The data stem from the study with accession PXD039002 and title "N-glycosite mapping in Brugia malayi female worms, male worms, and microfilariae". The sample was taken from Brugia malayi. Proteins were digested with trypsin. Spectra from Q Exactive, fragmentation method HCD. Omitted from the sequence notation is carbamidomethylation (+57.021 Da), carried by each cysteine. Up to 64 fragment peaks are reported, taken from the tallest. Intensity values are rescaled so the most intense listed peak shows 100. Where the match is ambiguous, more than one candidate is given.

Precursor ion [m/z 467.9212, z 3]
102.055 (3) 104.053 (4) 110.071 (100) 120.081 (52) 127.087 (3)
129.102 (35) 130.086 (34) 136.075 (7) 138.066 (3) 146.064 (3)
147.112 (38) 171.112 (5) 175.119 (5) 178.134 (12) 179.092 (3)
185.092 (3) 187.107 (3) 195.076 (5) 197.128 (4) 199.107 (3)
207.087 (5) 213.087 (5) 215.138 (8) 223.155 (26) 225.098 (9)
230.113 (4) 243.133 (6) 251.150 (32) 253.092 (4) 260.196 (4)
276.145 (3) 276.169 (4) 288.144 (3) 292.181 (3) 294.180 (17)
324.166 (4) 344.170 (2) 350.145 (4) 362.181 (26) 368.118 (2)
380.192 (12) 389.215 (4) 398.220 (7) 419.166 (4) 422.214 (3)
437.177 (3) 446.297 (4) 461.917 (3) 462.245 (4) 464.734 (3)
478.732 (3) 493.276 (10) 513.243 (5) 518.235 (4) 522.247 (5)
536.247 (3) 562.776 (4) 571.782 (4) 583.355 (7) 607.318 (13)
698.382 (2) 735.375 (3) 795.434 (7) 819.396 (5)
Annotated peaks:
147.112	y1
260.196	y2
446.297	y4
583.355	y5
292.181	y5(2+)
698.382	y6
795.434	y7
398.220	y7(2+)
251.150	b2
380.192	b3
493.276	b4
607.318	b5
819.396	b7
478.732	b8(2+)
522.247	b9(2+)
571.782	b10(2+)
129.102	y1-H2O
130.086	y1-NH3
215.138	y4-NH3(2+)
389.215	y7-H2O(2+)
362.181	b3-H2O
513.243	b9-H2O(2+)
562.776	b10-H2O(2+)
223.155	a2
461.917	prec-H2O(3+)
462.245	prec-NH3(3+)
185.092	internal-PD-CO
187.107	internal-SV
207.087	internal-HS-H2O
213.087	internal-PD
225.098	internal-HS
243.133	internal-LE
253.092	internal-DH
324.166	internal-HSV
350.145	internal-PDH
437.177	internal-PDHS
536.247	internal-PDHSV
102.055	Imm-E
110.071	Imm-H
Plausible peptides:
#1 HLEINPDHSVIK (99%)
Monoisotopic mass: 1400.7412 Da
Mass error: +0.4 ppm
Bonds covered: 10 of 11
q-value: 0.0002
Protein: Heat shock protein 90 (bma-hsp-90, A0A0H5S7Y7)